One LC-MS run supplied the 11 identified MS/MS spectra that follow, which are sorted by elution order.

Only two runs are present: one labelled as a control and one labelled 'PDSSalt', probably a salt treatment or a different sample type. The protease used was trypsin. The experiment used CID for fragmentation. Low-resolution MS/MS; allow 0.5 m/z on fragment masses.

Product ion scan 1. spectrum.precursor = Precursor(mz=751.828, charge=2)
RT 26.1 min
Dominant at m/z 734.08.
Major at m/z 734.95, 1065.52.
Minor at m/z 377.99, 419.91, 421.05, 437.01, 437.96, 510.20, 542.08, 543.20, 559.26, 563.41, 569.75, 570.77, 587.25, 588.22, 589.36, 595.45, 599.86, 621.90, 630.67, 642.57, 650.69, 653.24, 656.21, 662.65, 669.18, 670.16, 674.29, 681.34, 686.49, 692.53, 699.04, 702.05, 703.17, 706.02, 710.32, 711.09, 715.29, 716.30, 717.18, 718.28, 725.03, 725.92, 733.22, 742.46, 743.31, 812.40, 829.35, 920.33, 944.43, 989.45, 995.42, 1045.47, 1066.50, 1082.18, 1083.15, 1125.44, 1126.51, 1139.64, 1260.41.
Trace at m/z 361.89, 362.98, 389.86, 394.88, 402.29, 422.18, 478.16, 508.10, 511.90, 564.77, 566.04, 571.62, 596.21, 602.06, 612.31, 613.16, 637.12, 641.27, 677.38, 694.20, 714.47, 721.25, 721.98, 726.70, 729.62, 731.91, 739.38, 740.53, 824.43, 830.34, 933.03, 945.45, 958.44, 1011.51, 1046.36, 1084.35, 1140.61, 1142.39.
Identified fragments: {"478.16": "y4", "641.27": "y5 +Y", "742.46": "y6 +T", "829.35": "y7 +S", "944.43": "y8 +D", "1045.47": "y9 +T", "1260.41": "y11 +SQ", "559.26": "b5", "674.29": "b6 +D", "812.40": "y7-NH3", "830.34": "y7 isotope", "945.45": "y8 isotope", "1046.36": "y9 isotope"}
ID: ELSQTDSTYDSEK
Confidence: 99%
Not ruled out: none found

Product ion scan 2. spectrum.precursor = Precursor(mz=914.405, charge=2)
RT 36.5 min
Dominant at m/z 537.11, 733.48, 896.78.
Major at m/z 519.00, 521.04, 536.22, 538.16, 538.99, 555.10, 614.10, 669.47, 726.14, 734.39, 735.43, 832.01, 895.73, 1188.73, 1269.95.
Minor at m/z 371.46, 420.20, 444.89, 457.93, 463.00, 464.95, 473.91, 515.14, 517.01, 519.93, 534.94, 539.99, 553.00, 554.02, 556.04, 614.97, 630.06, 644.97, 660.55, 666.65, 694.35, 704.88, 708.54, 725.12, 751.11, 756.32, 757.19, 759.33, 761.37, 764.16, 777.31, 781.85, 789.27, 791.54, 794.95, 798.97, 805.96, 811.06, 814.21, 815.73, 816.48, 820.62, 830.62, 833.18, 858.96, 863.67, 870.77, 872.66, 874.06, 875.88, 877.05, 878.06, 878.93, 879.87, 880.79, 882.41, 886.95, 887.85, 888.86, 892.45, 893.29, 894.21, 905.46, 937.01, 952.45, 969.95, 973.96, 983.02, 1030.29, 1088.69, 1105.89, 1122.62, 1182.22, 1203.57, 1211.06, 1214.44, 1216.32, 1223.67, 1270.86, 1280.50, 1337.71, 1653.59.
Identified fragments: {"761.37": "y7", "1223.67": "y13", "1280.50": "y14 +G", "1337.71": "y15 +G", "669.47": "y15++", "704.88": "y16++ +A", "733.48": "y17++ +G", "820.62": "y19++ +SS", "420.20": "b5", "1653.59": "b20"}
ID: TSSSGAGGGGGFSGGGNNMLR
Confidence: 90%
Not ruled out: none found

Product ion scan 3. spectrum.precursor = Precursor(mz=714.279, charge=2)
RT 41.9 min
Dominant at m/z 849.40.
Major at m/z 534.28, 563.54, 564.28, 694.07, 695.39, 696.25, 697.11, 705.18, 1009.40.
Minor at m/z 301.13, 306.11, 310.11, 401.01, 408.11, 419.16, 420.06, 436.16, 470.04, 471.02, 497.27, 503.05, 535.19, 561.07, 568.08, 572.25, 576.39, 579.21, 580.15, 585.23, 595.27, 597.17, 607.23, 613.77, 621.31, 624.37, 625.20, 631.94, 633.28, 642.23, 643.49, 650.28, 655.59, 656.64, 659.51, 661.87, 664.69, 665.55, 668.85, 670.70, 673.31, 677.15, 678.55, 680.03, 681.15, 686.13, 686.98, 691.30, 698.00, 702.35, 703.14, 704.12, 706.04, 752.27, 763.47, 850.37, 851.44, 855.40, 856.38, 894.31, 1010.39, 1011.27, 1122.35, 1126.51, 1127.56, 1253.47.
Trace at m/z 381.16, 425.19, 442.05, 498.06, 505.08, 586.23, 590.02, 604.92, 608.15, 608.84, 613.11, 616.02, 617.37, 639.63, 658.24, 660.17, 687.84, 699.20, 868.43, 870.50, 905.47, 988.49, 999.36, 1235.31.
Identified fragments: {"306.11": "y2 +MR", "534.28": "y4 +DL", "752.27": "y6 +SM", "849.40": "y7 +P", "425.19": "y7++", "1009.40": "y8 +C[Carbamidomethyl]", "585.23": "y9++ +C[Carbamidomethyl]", "613.77": "y10++ +G", "642.23": "y11++ +G", "670.70": "y12++ +G", "579.21": "b6", "894.31": "b9 +PSM", "1122.35": "b11 +DL", "1253.47": "b12 +M", "658.24": "b7-H2O", "419.16": "b5 or y3", "705.18": "parent-H2O++", "535.19": "y4 isotope", "850.37": "y7 isotope", "1010.39": "y8 isotope"}
ID: SGGGC[Carbamidomethyl]C[Carbamidomethyl]PSMDLMR
Confidence: 99%
Not ruled out: none found

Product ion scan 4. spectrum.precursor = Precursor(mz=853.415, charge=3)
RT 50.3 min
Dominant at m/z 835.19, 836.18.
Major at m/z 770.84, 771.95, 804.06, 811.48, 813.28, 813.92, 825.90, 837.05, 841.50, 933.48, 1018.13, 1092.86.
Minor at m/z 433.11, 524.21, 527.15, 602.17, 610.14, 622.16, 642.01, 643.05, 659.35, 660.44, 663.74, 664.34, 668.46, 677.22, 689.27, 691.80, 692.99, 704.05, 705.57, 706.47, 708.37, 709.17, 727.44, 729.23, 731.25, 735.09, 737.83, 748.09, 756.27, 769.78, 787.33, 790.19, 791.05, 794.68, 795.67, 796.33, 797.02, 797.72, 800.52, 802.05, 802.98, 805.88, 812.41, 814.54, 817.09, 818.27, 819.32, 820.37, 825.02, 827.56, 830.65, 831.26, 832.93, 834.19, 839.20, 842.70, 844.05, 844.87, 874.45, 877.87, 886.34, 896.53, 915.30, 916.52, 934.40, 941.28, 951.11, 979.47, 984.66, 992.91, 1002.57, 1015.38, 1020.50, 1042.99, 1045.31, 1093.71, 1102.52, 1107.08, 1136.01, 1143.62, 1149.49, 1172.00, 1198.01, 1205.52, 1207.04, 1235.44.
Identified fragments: {"602.17": "y8", "659.35": "y9 +G", "787.33": "y10 +Q", "874.45": "y11 +S", "1149.49": "y14 +SMG", "677.22": "y16++ +GF", "769.78": "y18++ +GQ", "813.28": "y19++ +S", "1018.13": "y23++", "524.21": "b5", "820.37": "b8 +PQA", "933.48": "b9 +I", "1020.50": "b10 +S", "1205.52": "b12 +GQ", "705.57": "b14++ +GF", "814.54": "b16++ +SM", "1042.99": "b22++", "1107.08": "b24++ +GA", "527.15": "y7-H2O", "1002.57": "b10-H2O", "934.40": "b9 isotope"}
ID: LNQPAPQAISGQGFSMGSQGGAGAGAAK
Confidence: 90%
Not ruled out: none found

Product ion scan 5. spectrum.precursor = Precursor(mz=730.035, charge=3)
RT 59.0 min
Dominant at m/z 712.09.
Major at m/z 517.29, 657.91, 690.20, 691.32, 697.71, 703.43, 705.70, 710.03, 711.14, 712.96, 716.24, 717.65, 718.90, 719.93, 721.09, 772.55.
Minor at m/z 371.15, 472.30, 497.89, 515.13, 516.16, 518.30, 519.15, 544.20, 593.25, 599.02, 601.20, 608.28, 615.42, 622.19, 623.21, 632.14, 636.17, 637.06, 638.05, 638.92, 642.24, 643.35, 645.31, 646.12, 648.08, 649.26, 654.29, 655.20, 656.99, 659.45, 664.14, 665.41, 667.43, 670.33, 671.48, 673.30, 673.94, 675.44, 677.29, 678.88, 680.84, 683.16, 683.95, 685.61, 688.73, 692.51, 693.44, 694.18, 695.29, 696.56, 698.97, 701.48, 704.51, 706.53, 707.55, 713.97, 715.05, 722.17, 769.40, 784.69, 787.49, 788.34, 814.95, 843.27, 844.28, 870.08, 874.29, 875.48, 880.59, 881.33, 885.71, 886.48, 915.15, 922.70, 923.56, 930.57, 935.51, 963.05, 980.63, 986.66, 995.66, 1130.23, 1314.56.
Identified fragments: {"517.29": "y5", "645.31": "y6 +Q", "716.24": "y7 +A", "787.49": "y8 +A", "874.29": "y9 +S", "710.03": "y14++", "881.33": "y19++", "995.66": "y22++ +SAA", "670.33": "b9", "769.40": "b10 +V", "1314.56": "b15", "657.91": "b15++", "772.55": "b18++ +SAA", "935.51": "b21++ +QPT", "814.95": "y17-H2O++", "701.48": "b16++ or y14-H2O++", "518.30": "y5 isotope", "788.34": "y8 isotope"}
ID: VVSAAGGGAVMDDIASAAQPTTAK
Confidence: 90%
Not ruled out: none found

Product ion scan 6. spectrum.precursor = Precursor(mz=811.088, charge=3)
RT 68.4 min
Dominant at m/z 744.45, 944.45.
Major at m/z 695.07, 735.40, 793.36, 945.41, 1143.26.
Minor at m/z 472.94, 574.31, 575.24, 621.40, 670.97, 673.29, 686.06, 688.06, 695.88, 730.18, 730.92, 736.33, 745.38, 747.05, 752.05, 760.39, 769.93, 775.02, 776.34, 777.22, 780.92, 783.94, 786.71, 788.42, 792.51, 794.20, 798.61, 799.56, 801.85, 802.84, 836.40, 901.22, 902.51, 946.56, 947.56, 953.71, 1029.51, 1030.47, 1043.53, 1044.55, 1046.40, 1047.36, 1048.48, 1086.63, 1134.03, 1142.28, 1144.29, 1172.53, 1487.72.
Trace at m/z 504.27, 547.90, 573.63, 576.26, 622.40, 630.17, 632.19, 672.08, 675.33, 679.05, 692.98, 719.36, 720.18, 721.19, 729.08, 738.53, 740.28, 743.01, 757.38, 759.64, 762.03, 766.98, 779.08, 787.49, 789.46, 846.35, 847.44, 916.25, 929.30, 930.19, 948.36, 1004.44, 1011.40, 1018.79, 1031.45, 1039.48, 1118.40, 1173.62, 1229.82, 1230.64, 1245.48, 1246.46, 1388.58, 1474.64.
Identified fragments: {"760.39": "y7", "847.44": "y8 +S", "944.45": "y9 +P", "472.94": "y9++", "1043.53": "y10 +V", "1172.53": "y11 +E", "1388.58": "b13", "695.07": "b13++", "1487.72": "b14 +V", "744.45": "b14++", "793.36": "b15++ +P", "1086.63": "b21++", "1143.26": "b22++ +I", "735.40": "b14-H2O++", "945.41": "y9 isotope", "1044.55": "y10 isotope", "1173.62": "y11 isotope"}
ID: FALSHSVLM[Oxidation]GSLEVPSQSADVIK
Confidence: 95%
Not ruled out: none found

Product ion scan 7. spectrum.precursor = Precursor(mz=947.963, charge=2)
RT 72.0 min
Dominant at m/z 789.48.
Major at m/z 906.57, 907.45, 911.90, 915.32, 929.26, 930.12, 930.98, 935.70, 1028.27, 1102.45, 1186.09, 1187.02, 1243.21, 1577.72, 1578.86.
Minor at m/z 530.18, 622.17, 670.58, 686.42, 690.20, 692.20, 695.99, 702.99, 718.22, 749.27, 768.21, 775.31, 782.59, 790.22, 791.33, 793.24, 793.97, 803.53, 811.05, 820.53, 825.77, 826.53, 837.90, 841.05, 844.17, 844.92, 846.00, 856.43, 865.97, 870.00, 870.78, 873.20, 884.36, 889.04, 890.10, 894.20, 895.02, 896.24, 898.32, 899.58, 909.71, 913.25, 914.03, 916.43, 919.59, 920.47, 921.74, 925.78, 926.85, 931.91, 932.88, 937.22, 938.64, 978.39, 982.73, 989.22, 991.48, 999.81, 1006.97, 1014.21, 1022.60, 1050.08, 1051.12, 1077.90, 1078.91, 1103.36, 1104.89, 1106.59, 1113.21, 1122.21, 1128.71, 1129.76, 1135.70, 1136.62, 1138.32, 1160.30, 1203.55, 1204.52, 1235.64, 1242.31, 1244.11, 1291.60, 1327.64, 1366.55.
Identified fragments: {"690.20": "y6", "1102.45": "y10", "1203.55": "y11 +T", "1366.55": "y12 +Y", "1577.72": "y15 +PGG", "789.48": "y15++", "846.00": "y16++ +L", "692.20": "b7", "793.24": "b8 +T", "775.31": "b8-H2O", "1103.36": "y10 isotope", "1204.52": "y11 isotope", "1578.86": "y15 isotope"}
ID: M[Oxidation]GLPGGYTPSLDSSDLLR
Confidence: 90%
Not ruled out: none found

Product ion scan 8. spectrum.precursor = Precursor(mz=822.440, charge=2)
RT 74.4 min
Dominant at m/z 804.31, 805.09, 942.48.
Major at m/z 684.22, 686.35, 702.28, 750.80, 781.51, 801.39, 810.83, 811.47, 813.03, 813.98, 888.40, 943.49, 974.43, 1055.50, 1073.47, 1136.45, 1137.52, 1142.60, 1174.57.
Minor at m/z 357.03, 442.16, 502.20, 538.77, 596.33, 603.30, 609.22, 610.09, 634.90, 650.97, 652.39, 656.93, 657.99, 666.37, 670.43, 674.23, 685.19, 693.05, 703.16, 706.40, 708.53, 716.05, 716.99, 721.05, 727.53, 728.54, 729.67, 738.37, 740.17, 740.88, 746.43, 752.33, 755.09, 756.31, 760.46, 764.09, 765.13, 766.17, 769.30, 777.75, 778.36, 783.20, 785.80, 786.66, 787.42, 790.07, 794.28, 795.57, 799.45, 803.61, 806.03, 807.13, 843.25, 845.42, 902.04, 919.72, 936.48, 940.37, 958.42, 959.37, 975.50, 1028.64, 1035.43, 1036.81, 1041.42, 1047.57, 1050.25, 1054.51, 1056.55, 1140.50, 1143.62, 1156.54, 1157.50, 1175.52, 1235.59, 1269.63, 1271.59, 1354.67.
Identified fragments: {"603.30": "y5", "845.42": "y7 +EL", "974.43": "y8 +E", "1073.47": "y9 +V", "1174.57": "y10 +T", "708.53": "y12++ +QI", "357.03": "b3 +IDQ", "670.43": "b6 +ITV", "799.45": "b7 +E", "1041.42": "b9 +EL", "1156.54": "b10 +D", "1269.63": "b11 +I", "652.39": "b6-H2O", "442.16": "a4", "813.03": "parent-H2O++", "975.50": "y8 isotope", "1175.52": "y10 isotope"}
ID: IDQITVEELDILDK
Confidence: 99%
Not ruled out: none found

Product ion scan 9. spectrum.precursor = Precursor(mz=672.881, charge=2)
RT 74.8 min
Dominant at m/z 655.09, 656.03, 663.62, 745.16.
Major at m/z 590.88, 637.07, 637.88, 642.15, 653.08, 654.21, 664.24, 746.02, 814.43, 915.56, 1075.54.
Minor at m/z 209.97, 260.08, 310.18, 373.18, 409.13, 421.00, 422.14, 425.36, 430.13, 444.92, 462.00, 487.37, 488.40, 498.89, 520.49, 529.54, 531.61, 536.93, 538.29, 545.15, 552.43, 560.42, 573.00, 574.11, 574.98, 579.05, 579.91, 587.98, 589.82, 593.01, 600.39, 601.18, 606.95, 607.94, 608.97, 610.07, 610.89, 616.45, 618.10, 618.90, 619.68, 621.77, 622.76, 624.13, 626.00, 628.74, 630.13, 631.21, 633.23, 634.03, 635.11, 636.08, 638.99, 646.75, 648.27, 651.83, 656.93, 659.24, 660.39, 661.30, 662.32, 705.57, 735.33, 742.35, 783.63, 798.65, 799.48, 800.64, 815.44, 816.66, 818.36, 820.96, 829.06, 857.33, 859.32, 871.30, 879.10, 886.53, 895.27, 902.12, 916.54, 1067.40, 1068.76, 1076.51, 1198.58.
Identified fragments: {"260.08": "y2 +LK", "373.18": "y3 +L", "487.37": "y4 +N", "600.39": "y5 +L", "814.43": "y7 +DV", "915.56": "y8 +T", "1075.54": "y9 +C[Carbamidomethyl]", "538.29": "y9++", "587.98": "y10++ +V", "616.45": "y11++ +G", "430.13": "b4", "1198.58": "b11", "663.62": "parent-H2O++", "815.44": "y7 isotope", "916.54": "y8 isotope", "1076.51": "y9 isotope"}
ID: LGVC[Carbamidomethyl]TDVLNLLK
Confidence: 99%
Not ruled out: none found

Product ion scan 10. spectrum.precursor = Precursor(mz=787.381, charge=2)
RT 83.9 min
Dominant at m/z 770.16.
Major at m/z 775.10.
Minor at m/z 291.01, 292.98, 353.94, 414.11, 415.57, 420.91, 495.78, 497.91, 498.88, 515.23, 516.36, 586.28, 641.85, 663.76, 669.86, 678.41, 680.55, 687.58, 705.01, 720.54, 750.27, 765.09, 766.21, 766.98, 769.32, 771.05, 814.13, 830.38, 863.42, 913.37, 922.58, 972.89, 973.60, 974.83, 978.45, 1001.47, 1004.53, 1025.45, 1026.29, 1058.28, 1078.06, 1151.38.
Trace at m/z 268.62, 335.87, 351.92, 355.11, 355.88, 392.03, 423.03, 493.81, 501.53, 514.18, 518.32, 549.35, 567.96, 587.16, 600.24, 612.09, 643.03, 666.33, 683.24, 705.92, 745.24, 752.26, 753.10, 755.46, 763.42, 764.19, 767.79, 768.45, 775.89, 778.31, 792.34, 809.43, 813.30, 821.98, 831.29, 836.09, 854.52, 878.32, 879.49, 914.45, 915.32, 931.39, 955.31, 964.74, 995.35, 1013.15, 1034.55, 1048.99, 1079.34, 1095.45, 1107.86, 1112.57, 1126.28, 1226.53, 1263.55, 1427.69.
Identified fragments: {"1025.45": "y8", "1112.57": "y9 +S", "1226.53": "y10 +N", "687.58": "y11++ +M[Oxidation]", "549.35": "b5", "809.43": "b7 +FI", "1427.69": "b12", "518.32": "y4-H2O", "792.34": "b7-NH3", "678.41": "b6-H2O or y11-H2O++", "1026.29": "y8 isotope"}
ID: SIM[Oxidation]NSFINDIFEK
Confidence: 90%
Not ruled out: none found

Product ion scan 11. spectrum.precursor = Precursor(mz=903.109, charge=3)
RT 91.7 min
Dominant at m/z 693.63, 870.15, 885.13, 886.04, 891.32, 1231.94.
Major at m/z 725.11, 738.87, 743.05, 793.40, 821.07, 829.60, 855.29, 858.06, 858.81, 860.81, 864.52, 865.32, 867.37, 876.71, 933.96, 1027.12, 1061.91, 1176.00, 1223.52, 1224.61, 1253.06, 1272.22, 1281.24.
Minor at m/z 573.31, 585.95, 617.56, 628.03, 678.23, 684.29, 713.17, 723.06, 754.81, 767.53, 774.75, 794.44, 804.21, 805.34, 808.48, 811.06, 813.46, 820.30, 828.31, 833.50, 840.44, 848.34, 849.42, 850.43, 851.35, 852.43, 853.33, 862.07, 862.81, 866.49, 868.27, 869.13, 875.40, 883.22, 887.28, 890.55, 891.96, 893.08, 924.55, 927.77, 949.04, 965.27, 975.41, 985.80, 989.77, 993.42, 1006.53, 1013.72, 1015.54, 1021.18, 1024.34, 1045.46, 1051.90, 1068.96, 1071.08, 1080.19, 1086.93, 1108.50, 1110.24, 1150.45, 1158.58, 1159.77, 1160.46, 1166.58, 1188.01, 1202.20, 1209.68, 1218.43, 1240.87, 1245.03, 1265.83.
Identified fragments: {"678.23": "y6", "793.40": "y7 +D", "864.52": "y8 +A", "993.42": "y9 +E", "1223.52": "y11 +MV", "1240.87": "y23++", "573.31": "b5", "1045.46": "b10", "1158.58": "b11 +L", "693.63": "b13++ +NL", "743.05": "b14++ +V", "808.48": "b15++ +M", "858.06": "b16++ +V", "1080.19": "b20++", "1108.50": "b21++ +G", "1281.24": "b24++ +TML", "1272.22": "b24-H2O++", "1015.54": "b19++ or y19-H2O++", "794.44": "y7 isotope"}
ID: VQTDESTGNILNLVMVEADEGTMLK
Confidence: 90%
Not ruled out: none found